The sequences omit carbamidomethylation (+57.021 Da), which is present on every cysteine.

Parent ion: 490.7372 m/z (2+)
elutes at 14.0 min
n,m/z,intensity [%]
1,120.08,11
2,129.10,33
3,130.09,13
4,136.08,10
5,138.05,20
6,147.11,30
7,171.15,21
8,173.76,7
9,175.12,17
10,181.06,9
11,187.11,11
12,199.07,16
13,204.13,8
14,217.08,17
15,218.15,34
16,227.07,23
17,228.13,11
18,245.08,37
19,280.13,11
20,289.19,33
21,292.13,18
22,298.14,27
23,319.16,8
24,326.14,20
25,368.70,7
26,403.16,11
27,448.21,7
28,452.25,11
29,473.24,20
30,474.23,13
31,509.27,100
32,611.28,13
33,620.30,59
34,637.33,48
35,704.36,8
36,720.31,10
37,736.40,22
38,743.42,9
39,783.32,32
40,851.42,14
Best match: EDVQGYAAK [0.99]
Mods: none | Molecular formula: C42H65N11O16 | Share of listed intensity explained: 66% | Bond coverage: 8 of 8 | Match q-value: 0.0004 | Protein match: AP-2 complex subunit alpha (apa-2, Q22601) | Precursor neutral mass: 979.460 Da
Peak identities:
129.10 y1-H2O
130.09 y1-NH3
136.08 Y immonium
147.11 y1
217.08 a2
218.15 y2
227.07 b2-H2O
228.13 VQ internal
245.08 b2
289.19 y3
292.13 GYA internal
326.14 b3-H2O
368.70 y7++
448.21 VQGY internal
452.25 y4
509.27 y5
620.30 y6-NH3
637.33 y6
736.40 y7
851.42 y8

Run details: The sample material stems from Caenorhabditis elegans. Digestion: trypsin. Instrument and fragmentation method: Orbitrap Exploris 480, HCD.